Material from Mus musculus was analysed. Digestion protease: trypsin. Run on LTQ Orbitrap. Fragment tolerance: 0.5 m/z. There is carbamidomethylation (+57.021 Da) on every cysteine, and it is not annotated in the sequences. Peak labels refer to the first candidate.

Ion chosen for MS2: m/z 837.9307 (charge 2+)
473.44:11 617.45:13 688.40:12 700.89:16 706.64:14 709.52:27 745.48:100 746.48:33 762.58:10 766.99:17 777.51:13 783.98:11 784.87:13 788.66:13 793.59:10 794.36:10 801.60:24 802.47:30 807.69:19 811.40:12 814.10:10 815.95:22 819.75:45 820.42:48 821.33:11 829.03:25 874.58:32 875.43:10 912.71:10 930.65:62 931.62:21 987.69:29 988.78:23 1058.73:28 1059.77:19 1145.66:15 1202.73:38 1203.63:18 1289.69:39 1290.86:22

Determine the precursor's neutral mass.
1673.847 Da, calculated as (m/z − 1.00728) × 2.

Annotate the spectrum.
  745.48 y7
  874.58 y8 +E
  987.69 y9 +L
  1058.73 y10 +A
  1145.66 y11 +S
  1202.73 y12 +G
  1289.69 y13 +S
  709.52 y14++ +K
  766.99 y15++ +D
  802.47 y16++ +A
  473.44 b5
  617.45 b7 +GS
  688.40 b8 +A
  801.60 b9 +L
  930.65 b10 +E
  829.03 prec-H2O++
  746.48 y7 M+1
  875.43 y8 M+1
  931.62 b10 M+1
  988.78 y9 M+1
  1059.77 y10 M+1
  1203.63 y12 M+1
  1290.86 y13 M+1

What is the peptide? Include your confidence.
1. AADKSGSALEPSVESVK [0.99]

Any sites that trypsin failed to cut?
missed=1; after K4.

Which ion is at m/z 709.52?
m/z 709.52 is labelled y14++, which refers to the last 14 residues (KSGSALEPSVESVK), charge 2+.

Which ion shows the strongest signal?
m/z 745.48 is labelled y7, which refers to the last 7 residues (PSVESVK), charge 1+.

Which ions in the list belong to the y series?
y7, y8, y9, y10, y11, y12, y13, y14, y15 and y16.